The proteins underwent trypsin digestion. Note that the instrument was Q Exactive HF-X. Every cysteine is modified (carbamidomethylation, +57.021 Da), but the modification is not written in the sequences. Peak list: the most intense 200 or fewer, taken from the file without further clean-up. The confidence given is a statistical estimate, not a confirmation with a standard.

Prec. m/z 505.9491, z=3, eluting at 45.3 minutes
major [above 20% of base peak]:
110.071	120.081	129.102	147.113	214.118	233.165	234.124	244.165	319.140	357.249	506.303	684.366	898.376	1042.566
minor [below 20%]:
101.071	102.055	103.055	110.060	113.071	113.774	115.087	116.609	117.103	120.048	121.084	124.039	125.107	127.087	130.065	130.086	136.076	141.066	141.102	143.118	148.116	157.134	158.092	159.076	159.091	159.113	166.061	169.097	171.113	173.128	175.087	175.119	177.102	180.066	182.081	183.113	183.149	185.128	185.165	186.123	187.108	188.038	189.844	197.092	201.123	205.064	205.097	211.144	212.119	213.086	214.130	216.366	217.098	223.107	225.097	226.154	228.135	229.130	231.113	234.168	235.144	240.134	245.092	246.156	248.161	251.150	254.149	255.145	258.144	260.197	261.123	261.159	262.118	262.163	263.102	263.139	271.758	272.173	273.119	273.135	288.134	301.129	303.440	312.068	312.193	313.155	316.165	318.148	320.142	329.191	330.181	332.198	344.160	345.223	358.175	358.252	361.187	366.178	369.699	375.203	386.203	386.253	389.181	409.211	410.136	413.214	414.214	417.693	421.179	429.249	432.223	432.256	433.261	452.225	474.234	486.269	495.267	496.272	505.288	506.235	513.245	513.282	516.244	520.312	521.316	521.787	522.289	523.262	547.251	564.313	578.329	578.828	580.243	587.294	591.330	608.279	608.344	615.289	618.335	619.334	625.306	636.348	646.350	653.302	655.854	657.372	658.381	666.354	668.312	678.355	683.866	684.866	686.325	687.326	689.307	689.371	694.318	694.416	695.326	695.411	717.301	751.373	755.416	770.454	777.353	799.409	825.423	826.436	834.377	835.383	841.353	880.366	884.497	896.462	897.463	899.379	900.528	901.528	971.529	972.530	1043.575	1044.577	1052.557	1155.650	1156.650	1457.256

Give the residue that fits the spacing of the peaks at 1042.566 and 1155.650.
Taking the difference yields 113.084, in agreement with leucine or isoleucine (L/I), residue mass 113.084.

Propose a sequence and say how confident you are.
VNFLASNLHYPLK
Conf.: 99%
Next best: -

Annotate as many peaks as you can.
{"110.071": "H immonium", "120.081": "F immonium", "121.084": "F immonium isotope", "129.102": "y1-H2O", "130.086": "y1-NH3", "136.076": "Y immonium", "147.113": "y1", "148.116": "y1 isotope", "186.123": "a2", "197.092": "b2-NH3", "214.118": "b2", "260.197": "y2", "273.119": "int(ASN)", "329.191": "y5++", "332.198": "int(FLA)", "344.160": "b3-NH3", "357.249": "y3", "358.252": "y3 isotope", "361.187": "b3", "375.203": "int(NFL)", "386.203": "int(LASN)", "414.214": "int(LHY)", "452.225": "int(SNLH)", "486.269": "y8++", "520.312": "y4", "521.316": "y4 isotope", "521.787": "y9++", "522.289": "y9++ isotope", "578.329": "y10++", "578.828": "y10++ isotope", "657.372": "y5", "658.381": "y5 isotope", "770.454": "y6", "884.497": "y7", "971.529": "y8", "972.530": "y8 isotope", "1042.566": "y9", "1043.575": "y9 isotope", "1044.577": "y9 2nd isotope", "1155.650": "y10", "1156.650": "y10 isotope"}

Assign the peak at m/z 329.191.
That's y5++ at m/z 329.191, in other words the last 5 residues (HYPLK), charge 2+.

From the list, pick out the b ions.
b2 and b3.

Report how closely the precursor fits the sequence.
Against the calculated m/z of 505.9488, the error is +0.6 ppm.